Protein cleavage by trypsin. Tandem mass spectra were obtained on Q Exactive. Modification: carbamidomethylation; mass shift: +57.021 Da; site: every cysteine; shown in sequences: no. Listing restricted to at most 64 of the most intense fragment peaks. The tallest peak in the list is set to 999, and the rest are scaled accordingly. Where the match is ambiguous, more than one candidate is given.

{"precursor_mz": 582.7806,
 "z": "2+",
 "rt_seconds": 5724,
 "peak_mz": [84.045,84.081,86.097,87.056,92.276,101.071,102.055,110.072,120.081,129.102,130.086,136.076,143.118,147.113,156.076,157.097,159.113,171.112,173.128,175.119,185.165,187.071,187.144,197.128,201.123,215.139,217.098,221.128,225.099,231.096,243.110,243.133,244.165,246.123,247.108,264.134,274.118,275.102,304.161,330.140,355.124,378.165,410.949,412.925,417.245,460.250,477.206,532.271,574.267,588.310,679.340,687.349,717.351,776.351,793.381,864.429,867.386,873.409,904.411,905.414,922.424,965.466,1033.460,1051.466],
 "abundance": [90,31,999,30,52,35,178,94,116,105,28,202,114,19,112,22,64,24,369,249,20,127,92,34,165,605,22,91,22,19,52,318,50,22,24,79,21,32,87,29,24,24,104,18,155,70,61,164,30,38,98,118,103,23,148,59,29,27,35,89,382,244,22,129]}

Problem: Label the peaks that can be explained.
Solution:
175.119	y1
304.161	y2
417.245	y3
532.271	y4
679.340	y5
793.381	y6
922.424	y7
1051.466	y8
243.133	b2
776.351	y6-NH3
904.411	y7-H2O
1033.460	y8-H2O
215.139	a2
574.267	parent-NH3++
84.045	imm E-H2O
86.097	imm L/I
87.056	imm N
102.055	imm E
120.081	imm F

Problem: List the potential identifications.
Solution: LEENFDLER (0.99)

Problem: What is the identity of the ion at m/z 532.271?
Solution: That peak, m/z 532.271, is y4: the last 4 residues (DLER), charge 1+.

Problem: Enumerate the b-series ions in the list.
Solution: b2.

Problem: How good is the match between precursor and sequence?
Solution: Calculated m/z 582.7802 implies an error of +0.7 ppm.